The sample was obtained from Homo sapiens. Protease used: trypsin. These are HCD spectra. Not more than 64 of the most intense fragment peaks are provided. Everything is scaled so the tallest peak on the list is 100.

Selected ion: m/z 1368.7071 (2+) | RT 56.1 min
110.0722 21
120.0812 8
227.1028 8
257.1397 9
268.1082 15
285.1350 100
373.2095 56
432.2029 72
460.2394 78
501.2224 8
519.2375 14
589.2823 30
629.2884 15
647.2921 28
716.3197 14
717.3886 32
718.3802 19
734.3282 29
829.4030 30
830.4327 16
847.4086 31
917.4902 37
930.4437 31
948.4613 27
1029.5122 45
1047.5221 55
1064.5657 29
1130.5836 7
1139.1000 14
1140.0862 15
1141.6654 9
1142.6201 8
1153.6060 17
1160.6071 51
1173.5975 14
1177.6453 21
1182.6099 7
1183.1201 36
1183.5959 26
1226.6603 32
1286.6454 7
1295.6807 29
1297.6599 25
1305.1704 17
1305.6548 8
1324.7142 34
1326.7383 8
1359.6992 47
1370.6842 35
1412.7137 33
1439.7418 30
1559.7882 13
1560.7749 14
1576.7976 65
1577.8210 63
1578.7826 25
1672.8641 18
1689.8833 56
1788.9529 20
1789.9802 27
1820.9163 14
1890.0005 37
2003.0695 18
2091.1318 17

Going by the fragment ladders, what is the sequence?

Precursor m/z 1368.7071 at 2+ works out to 2735.400 Da neutral mass.

Beginning at water plus a proton (19.018), read the y ions from the C-terminus:
y? 373.2095: +354.1917 = residues not identified by this step
y? 460.2394: +87.0299 = S
y? 589.2823: +129.0429 = E
y? 717.3886: +128.1063 = K
y? 917.4902: +200.1016 = a gap that may be L/I + S, or T + V (this step gives no order)
y? 1064.5657: +147.0755 = F
y? 1177.6453: +113.0796 = L/I
y? 1324.7142: +147.0689 = F
y? 1439.7418: +115.0276 = D
y? 1576.7976: +137.0558 = H
y? 1689.8833: +113.0857 = L/I
y? 1788.9529: +99.0696 = V
y? 1890.0005: +101.0476 = T
y? 2003.0695: +113.0690 = L/I
Intact peptide (MH+) less the final y ion: 733.34 = residues not identified by this step

b series (read from the N-terminus; start 1.007, a proton):
b2 285.1350: +284.1277 = a gap that may be F + H (this step gives no order)
b3 432.2029: +147.0679 = F
b4 519.2375: +87.0346 = S
b5 647.2921: +128.0546 = Q
b6 734.3282: +87.0361 = S
b7 847.4086: +113.0804 = L/I
b8 948.4613: +101.0527 = T
b9 1047.5221: +99.0608 = V
b10 1160.6071: +113.0850 = L/I
b11 1297.6599: +137.0528 = H

These steps get as far as <284.1277>FSQSLTVLHDFLF<200.1016>KES<354.1917>, leaving the gaps open. Mass does not tell L from I, so L stands for either.

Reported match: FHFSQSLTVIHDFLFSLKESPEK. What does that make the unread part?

284.1277 Da is FH, whose residues add up to 284.127.
200.1016 Da is SL, whose residues add up to 200.116.
354.1917 Da is PEK, whose residues add up to 354.190.
The peptide's calculated mass is 2735.396 Da.

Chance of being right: 0.99
Peak annotations: Imm-H 110.0722, Imm-F 120.0812, internal PE 227.1028, a2 257.1397, b2 285.1350, y3 373.2095, b3 432.2029, y4 460.2394, b4-H2O 501.2224, b4 519.2375, y5 589.2823, b5-H2O 629.2884, b5 647.2921, b6-H2O 716.3197, y6 717.3886, b6 734.3282, b7-H2O 829.4030, b7 847.4086, y8 917.4902, b8-H2O 930.4437, b8 948.4613, b9-H2O 1029.5122, b9 1047.5221, y9 1064.5657, b19-NH3++ 1130.5836, b19++ 1139.1000, b10-H2O 1142.6201, b10 1160.6071, b20-H2O++ 1173.5975, y10 1177.6453, b20++ 1182.6099, y21++ 1226.6603, b22-H2O++ 1286.6454, b11 1297.6599, y11 1324.7142, p-H2O++ 1359.6992, b12 1412.7137, y12 1439.7418, b13 1559.7882, y13 1576.7976, b14 1672.8641, y14 1689.8833, y15 1788.9529, y16 1890.0005, y17 2003.0695